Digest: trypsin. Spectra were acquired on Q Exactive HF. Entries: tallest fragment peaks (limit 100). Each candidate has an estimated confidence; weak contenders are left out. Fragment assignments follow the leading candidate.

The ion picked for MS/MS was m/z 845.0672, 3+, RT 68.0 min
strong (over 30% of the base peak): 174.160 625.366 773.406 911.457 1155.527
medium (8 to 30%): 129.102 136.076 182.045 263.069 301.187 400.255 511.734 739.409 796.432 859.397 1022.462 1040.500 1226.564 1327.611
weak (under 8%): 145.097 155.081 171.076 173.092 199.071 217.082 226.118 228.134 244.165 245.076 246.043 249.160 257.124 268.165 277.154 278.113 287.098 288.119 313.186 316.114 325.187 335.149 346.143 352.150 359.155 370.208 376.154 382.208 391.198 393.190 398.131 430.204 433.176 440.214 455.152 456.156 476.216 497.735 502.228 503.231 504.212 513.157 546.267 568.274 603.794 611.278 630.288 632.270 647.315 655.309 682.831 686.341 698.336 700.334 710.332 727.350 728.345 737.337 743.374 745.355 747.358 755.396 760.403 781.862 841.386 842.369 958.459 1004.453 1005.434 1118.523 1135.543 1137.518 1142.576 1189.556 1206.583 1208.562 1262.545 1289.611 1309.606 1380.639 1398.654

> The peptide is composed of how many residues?
It has 24 residues.

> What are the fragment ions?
{"244.165": "y2", "301.187": "y3", "400.255": "y4", "625.366": "y6", "313.186": "y6++", "739.409": "y7", "370.208": "y7++", "796.432": "y8", "911.457": "y9", "1040.500": "y10", "1155.527": "y11", "1226.564": "y12", "1327.611": "y13", "1398.654": "y14", "263.069": "b2", "376.154": "b3", "433.176": "b4", "504.212": "b5", "632.270": "b6", "745.355": "b7", "859.397": "b8", "1022.462": "b9", "1135.543": "b10", "1206.583": "b11", "129.102": "y1-H2O", "1137.518": "y11-H2O", "1208.562": "y12-H2O", "1309.606": "y13-H2O", "655.309": "y13-H2O++", "1380.639": "y14-H2O", "747.358": "y15-H2O++", "199.071": "b2-CH4SO", "440.214": "b5-CH4SO", "568.274": "b6-CH4SO", "727.350": "b7-H2O", "841.386": "b8-H2O", "842.369": "b8-NH3", "958.459": "b9-CH4SO", "1004.453": "b9-H2O", "1005.434": "b9-NH3", "1118.523": "b10-NH3", "1142.576": "b11-CH4SO", "1189.556": "b11-NH3", "1289.611": "b12-H2O", "476.216": "a5", "145.097": "internal AT-CO", "155.081": "internal GP", "173.092": "internal AT", "217.082": "internal DE-CO", "226.118": "internal PQ", "228.134": "internal LN", "245.076": "internal DE", "249.160": "internal YL-CO", "257.124": "internal GAQ", "277.154": "internal YL", "278.113": "internal NY", "287.098": "internal N(+0.98)GN", "288.119": "internal TAD", "316.114": "internal ADE", "325.187": "internal PQV", "359.155": "internal ATAD", "382.208": "internal PQVG", "391.198": "internal LNY", "136.076": "imm(Y)"}

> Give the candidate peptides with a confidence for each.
{"DM(+15.99)IGAQLNYLATADEN(+0.98)GNPQVGPK": "confident, 99%"}

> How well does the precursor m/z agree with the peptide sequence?
The m/z calculates to 845.0674, so the error is -0.2 ppm.

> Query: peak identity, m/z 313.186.
At m/z 313.186: y6++, corresponding to the last 6 residues (PQVGPK), charge 2+.

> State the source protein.
Pyridoxamine 5'-phosphate oxidase family protein (ACX51_04990, A0A1J3C2L1, Lacticaseibacillus paracasei), residues 10 to 33; the same sequence is also encoded elsewhere (other genes: 3).

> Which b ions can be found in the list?
b2, b3, b4, b5, b6, b7, b8, b9, b10 and b11.